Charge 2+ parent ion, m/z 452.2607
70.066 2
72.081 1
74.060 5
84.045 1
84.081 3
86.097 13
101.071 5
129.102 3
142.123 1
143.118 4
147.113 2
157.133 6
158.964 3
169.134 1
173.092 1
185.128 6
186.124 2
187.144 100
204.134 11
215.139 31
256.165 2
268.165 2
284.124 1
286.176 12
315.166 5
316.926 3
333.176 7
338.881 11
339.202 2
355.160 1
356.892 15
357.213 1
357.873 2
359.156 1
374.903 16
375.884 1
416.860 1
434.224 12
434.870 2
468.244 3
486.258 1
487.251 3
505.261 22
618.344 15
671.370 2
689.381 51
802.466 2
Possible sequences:
#1 TLAIATEGK, probability 99%
Mods: none | Mass error: -0.5 ppm | Intensity explained: 80% | Backbone bonds with an ion: 8 of 8 | Measured neutral mass: 902.507 Da
Annotation: y1 +K (147.113); y2 +G (204.134); y3 +E (333.176); y4 +T (434.224); y5 +A (505.261); y6 +I (618.344); y7 +A (689.381); y8 +L (802.466); b2 +TL (215.139); b3 +A (286.176); y1-18 (129.102); y2-18 (186.124); y3-18 (315.166); y5-18 (487.251); y7-18 (671.370); b3-18 (268.165); a1 (74.060); a2 (187.144); internal-LA-28 (157.133); internal-AT (173.092); internal-LA (185.128); internal-AIA (256.165); internal-AIAT (357.213); internal-ATEG (359.156); E-18 immonium (84.045); K-17 immonium (84.081); L/I immonium (86.097)

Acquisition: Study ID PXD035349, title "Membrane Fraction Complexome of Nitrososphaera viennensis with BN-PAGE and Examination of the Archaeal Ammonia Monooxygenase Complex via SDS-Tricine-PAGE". Organism of origin: Nitrososphaera viennensis EN76. The sample: strain: EN76; material: membrane fraction; medium: freshwater medium with ammonium chloride and pyruvate; setting: continuous bioreactor culture; extract: n-dodecyl-beta-D-maltoside solubilised membrane proteins, gel bands. The protease here was trypsin. Which instrument? Q Exactive HF. Fragments with a clear isotope pattern were recalculated as singly charged ions.